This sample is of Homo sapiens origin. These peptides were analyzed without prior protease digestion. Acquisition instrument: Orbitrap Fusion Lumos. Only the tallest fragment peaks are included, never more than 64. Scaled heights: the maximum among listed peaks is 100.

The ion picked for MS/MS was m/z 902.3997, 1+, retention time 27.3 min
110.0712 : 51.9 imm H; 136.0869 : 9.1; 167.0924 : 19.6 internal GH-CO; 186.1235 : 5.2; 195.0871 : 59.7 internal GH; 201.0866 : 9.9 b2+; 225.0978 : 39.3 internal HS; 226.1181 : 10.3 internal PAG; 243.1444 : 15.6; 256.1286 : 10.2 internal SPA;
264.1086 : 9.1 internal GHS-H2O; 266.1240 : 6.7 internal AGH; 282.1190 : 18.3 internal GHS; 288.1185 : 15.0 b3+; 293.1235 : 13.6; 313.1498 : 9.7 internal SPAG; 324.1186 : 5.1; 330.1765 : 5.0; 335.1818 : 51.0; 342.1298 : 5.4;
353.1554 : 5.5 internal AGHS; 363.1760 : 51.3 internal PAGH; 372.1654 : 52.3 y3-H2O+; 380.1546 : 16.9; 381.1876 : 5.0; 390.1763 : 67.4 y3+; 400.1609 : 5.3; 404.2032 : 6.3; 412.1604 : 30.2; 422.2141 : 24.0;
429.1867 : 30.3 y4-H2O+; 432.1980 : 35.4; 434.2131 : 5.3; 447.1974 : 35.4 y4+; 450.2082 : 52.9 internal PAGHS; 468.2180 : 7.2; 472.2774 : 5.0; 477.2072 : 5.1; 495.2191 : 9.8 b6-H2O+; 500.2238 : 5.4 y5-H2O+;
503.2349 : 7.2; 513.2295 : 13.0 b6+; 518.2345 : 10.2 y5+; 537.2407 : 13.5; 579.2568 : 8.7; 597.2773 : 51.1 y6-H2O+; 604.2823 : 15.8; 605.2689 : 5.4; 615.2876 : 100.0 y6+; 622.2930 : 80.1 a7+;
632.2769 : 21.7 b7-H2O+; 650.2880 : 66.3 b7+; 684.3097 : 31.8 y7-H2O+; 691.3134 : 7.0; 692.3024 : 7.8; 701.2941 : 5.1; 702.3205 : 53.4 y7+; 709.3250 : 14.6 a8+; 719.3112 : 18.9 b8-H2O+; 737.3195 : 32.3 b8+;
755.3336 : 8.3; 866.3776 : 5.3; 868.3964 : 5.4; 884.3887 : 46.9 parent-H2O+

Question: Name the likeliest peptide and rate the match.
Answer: AESPAGHSF (0.99)

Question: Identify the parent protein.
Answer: Sphingomyelin phosphodiesterase 4 (SMPD4, Q9NXE4), residues 615 to 623.

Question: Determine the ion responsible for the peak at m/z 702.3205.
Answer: What appears at m/z 702.3205 is y7+, namely the last 7 residues (SPAGHSF), charge 1+.

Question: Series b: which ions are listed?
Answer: b2, b3, b6, b7 and b8.

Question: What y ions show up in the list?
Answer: y3, y4, y5, y6 and y7.